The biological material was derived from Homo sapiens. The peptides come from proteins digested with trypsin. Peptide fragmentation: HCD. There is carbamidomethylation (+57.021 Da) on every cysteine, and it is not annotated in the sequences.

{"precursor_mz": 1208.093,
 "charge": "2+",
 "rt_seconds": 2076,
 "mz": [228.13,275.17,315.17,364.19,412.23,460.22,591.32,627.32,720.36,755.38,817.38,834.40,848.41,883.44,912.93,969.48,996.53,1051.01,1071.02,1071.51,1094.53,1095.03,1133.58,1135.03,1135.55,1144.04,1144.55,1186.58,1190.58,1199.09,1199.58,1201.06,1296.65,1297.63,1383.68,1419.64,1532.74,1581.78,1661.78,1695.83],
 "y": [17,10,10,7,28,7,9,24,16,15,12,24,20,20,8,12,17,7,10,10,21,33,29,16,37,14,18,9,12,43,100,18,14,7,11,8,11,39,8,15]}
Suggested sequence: VQSYLENPTSYHLQQSQHQK [confident, 99%]
Modified residues: none
Monoisotopic mass: 2414.1615 Da
Backbone bonds with an ion: 16 of 19
Taxon: Homo sapiens
Order not shown by the fragments: V1-Q2, P8-T9, S16-Q17
Annotation:
275.17 → y2
412.23 → y3
627.32 → y5
755.38 → y6
883.44 → y7
996.53 → y8
1133.58 → y9
1296.65 → y10
1383.68 → y11
1581.78 → y13
1695.83 → y14
848.41 → y14(2+)
912.93 → y15(2+)
969.48 → y16(2+)
1051.01 → y17(2+)
1094.53 → y18(2+)
228.13 → b2
315.17 → b3
591.32 → b5
720.36 → b6
834.40 → b7
1419.64 → b12
1532.74 → b13
1071.02 → b18(2+)
1135.03 → b19(2+)
460.22 → b4-18
817.38 → b7-17
1199.09 → p-18(2+)
1199.58 → p-17(2+)
364.19 → int. SYL
1095.03 → y18(2+) M+1